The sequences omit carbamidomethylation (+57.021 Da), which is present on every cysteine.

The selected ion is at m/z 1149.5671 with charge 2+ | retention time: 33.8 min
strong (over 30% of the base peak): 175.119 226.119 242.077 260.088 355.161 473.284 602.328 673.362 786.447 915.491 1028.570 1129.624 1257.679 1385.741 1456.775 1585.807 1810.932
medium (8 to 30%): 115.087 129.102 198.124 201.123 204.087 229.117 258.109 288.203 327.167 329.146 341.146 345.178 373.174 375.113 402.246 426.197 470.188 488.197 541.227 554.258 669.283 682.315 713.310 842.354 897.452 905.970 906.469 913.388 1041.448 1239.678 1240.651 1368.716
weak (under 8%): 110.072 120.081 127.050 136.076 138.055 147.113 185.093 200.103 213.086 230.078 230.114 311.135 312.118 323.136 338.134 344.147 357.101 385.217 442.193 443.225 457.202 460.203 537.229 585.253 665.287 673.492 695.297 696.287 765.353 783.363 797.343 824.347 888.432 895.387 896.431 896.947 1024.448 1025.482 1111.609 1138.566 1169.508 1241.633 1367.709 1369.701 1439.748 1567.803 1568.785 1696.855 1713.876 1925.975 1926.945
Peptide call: GSDIDPQEAQQTLEIAEANLR, probability 99%
Formula: C95H156N28O38
Precursor error: +2.7 ppm
Share of listed intensity explained: 86%
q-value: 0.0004
Protein: ATP synthase epsilon chain, chloroplastic (atpE, A0A0G2QXK6)
Measured neutral mass: 2297.120 Da
Stretches of unproven order: G1-D3
Labelled peaks:
m/z 175.12: y1+ +R
m/z 288.20: y2+ +L
m/z 402.25: y3+ +N
m/z 473.28: y4+ +A
m/z 602.33: y5+ +E
m/z 673.36: y6+ +A
m/z 786.45: y7+ +I
m/z 915.49: y8+ +E
m/z 1028.57: y9+ +L
m/z 1129.62: y10+ +T
m/z 1257.68: y11+ +Q
m/z 1385.74: y12+ +Q
m/z 1456.78: y13+ +A
m/z 1585.81: y14+ +E
m/z 1713.88: y15+ +Q
m/z 1810.93: y16+ +P
m/z 905.97: y16++
m/z 260.09: b3+ +GSD
m/z 373.17: b4+ +I
m/z 488.20: b5+ +D
m/z 585.25: b6+ +P
m/z 713.31: b7+ +Q
m/z 842.35: b8+ +E
m/z 913.39: b9+ +A
m/z 1041.45: b10+ +Q
m/z 1169.51: b11+ +Q
m/z 385.22: y3-NH3+
m/z 1111.61: y10-H2O+
m/z 1239.68: y11-H2O+
m/z 1240.65: y11-NH3+
m/z 1368.72: y12-NH3+
m/z 1439.75: y13-NH3+
m/z 1567.80: y14-H2O+
m/z 1568.79: y14-NH3+
m/z 1696.86: y15-NH3+
m/z 897.45: y16-NH3++
m/z 127.05: b2-H2O+
m/z 242.08: b3-H2O+
m/z 355.16: b4-H2O+
m/z 470.19: b5-H2O+
m/z 695.30: b7-H2O+
m/z 696.29: b7-NH3+
m/z 824.35: b8-H2O+
m/z 895.39: b9-H2O+
m/z 345.18: a4+
m/z 460.20: a5+
m/z 185.09: int DP-CO
m/z 198.12: int PQ-CO
m/z 200.10: int AQ
m/z 201.12: int DI-CO
m/z 213.09: int DP
m/z 226.12: int PQ
m/z 229.12: int DI
m/z 230.11: int QT
m/z 258.11: int QE
m/z 311.14: int QEA-H2O
m/z 329.15: int QEA
m/z 341.15: int DPQ
m/z 344.15: int DID
m/z 426.20: int PQEA
m/z 457.20: int QEAQ
m/z 554.26: int PQEAQ
m/z 682.32: int PQEAQQ
m/z 906.47: y16++ M+1

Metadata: Enzyme used for proteolysis: trypsin. The instrument used was Q Exactive.